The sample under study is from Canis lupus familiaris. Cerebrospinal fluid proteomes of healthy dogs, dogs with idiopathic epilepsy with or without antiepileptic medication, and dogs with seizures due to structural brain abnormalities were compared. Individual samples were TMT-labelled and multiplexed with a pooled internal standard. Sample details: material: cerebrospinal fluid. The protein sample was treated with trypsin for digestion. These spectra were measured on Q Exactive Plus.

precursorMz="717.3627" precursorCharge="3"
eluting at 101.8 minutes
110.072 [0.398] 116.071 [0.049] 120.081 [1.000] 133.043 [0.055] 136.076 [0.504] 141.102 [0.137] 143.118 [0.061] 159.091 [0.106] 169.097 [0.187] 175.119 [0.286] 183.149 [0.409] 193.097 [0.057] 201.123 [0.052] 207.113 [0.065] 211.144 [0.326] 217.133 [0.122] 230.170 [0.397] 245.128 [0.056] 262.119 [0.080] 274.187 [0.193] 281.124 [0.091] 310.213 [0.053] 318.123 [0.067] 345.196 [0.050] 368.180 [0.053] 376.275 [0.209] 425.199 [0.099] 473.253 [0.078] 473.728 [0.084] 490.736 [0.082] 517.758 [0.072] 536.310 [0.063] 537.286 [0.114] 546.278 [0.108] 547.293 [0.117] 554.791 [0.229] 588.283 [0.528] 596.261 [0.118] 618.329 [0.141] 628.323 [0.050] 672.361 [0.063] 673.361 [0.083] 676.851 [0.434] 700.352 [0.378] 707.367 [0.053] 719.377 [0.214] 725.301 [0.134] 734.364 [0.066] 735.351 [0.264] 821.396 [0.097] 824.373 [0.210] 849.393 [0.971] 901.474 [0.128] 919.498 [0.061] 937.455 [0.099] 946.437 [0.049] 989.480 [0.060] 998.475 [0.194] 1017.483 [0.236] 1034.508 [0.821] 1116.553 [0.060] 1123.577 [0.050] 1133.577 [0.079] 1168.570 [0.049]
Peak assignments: 175.119 y1, 596.261 y4, 725.301 y5, 824.373 y6, 937.455 y7, 1034.508 y8, 517.758 y8++, 1133.577 y9, 345.196 b1, 473.253 b2, 588.283 b3, 735.351 b4, 849.393 b5, 1017.483 b7, 1116.553 b8, 318.123 y2-NH3, 821.396 a5, 141.102 internal PA-CO, 169.097 internal PA, 183.149 internal PL-CO, 211.144 internal PL, 262.119 internal FN, 310.213 internal VPL, 120.081 F immonium, 133.043 C(cam) immonium, 230.170 tag ion
Likeliest peptide: [+229.1629]-DQDFNPAVPLVENFC[+57.0215]R
Probability correct: 90%
Modifications: a TMT 6/10/11-plex tag on the N-terminus and carbamidomethylation on C15
Mass error: +9.2 ppm
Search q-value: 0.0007
From protein: Prothrombin (F2, A0A8C0SEK6)
Location: 248-263
Species: Canis lupus